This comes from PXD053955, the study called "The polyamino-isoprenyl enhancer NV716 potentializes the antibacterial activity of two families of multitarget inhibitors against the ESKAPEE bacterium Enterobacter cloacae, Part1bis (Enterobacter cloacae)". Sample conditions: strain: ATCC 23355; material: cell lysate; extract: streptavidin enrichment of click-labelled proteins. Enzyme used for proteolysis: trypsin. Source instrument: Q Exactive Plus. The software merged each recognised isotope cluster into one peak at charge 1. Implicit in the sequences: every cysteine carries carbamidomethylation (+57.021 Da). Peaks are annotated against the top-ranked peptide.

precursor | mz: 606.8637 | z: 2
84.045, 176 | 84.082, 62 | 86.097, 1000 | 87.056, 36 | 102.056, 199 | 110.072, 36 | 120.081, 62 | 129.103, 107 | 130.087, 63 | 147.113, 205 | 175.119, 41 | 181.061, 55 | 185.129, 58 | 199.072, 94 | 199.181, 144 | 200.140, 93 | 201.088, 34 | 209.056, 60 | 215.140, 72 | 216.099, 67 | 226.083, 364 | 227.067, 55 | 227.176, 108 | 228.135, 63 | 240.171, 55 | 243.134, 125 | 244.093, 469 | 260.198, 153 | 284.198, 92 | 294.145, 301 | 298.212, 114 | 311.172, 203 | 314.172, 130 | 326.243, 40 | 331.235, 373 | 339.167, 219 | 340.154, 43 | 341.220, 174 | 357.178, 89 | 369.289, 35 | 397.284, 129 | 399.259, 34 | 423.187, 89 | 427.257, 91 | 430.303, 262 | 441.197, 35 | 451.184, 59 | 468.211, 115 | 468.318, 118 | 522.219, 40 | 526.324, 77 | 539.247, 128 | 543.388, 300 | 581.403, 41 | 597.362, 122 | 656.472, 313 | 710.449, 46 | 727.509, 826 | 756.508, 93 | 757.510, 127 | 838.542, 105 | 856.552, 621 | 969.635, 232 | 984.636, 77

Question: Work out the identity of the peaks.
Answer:
- 84.045: imm(E-H2O)
- 84.082: imm(K-NH3)
- 86.097: imm(L/I)
- 87.056: imm(N)
- 102.056: a(1)
- 129.103: y(1)-H2O
- 130.087: y(1)-NH3
- 147.113: y(1)
- 185.129: internal-AL
- 199.181: internal-LL-CO
- 200.140: internal-NL-CO
- 201.088: internal-EA
- 215.140: internal-LE-CO
- 216.099: a(2)
- 226.083: b(2)-H2O
- 227.067: b(2)-NH3
- 227.176: internal-LL
- 228.135: internal-NL
- 243.134: internal-LE
- 244.093: b(2)
- 260.198: y(2)
- 284.198: internal-LVA
- 298.212: internal-ALL
- 314.172: internal-LEA
- 326.243: internal-LLV
- 331.235: y(3)
- 339.167: b(3)-H2O
- 340.154: b(3)-NH3
- 357.178: b(3)
- 397.284: internal-ALLV
- 427.257: internal-LEAL
- 430.303: y(4)
- 468.211: b(4)-H2O
- 539.247: b(5)-H2O
- 543.388: y(5)
- 656.472: y(6)
- 727.509: y(7)
- 838.542: y(8)-H2O
- 856.552: y(8)
- 969.635: y(9)

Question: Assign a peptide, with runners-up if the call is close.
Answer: ENLEALLVALK
Confidence: 99%
Alternatives: none

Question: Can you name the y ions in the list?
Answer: y1, y2, y3, y4, y5, y6, y7, y8 and y9.

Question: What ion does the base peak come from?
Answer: m/z 86.097 is labelled imm(L/I), which refers to the immonium ion of leucine or isoleucine.